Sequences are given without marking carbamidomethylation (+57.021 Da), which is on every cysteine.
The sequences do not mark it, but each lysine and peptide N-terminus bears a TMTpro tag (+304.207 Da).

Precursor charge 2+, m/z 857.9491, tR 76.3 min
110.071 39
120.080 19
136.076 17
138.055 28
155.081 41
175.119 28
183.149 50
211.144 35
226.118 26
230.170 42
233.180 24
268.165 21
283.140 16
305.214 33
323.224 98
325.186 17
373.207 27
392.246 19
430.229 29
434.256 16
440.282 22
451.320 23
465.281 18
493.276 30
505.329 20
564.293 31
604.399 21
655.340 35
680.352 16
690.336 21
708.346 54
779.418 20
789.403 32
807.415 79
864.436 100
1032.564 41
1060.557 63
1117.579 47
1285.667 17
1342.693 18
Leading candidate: GSDGSVGPVGPAGPIGS
Probability correct: 99%
Elemental formula: C67[13C]7H120N18[15N]2O26
Calculated mass: 1713.8858 Da
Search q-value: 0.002
Protein's organism: Homo sapiens
Ions assigned:
110.071 39 unassigned
120.080 19 unassigned
136.076 17 unassigned
138.055 28 unassigned
155.081 41 internal-GP
175.119 28 unassigned
183.149 50 internal-PI-CO
211.144 35 internal-PI
226.118 26 internal-GPA
230.170 42 unassigned
233.180 24 unassigned
268.165 21 internal-GPI
283.140 16 internal-GPAG
305.214 33 whole tag
323.224 98 unassigned
325.186 17 internal-VGPA
373.207 27 y4+
392.246 19 unassigned
430.229 29 y5+
434.256 16 unassigned
440.282 22 unassigned
451.320 23 unassigned
465.281 18 unassigned
493.276 30 internal-PAGPIG
505.329 20 unassigned
564.293 31 b3+
604.399 21 unassigned
655.340 35 y8+
680.352 16 a5+
690.336 21 b5-H2O+
708.346 54 b5+
779.418 20 a6+
789.403 32 b6-H2O+
807.415 79 b6+
864.436 100 b7+
1032.564 41 a9+
1060.557 63 b9+
1117.579 47 b10+
1285.667 17 b12+
1342.693 18 b13+

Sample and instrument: The sample comes from Homo sapiens. For digestion, trypsin was used. Acquisition: HCD on Orbitrap Exploris 480.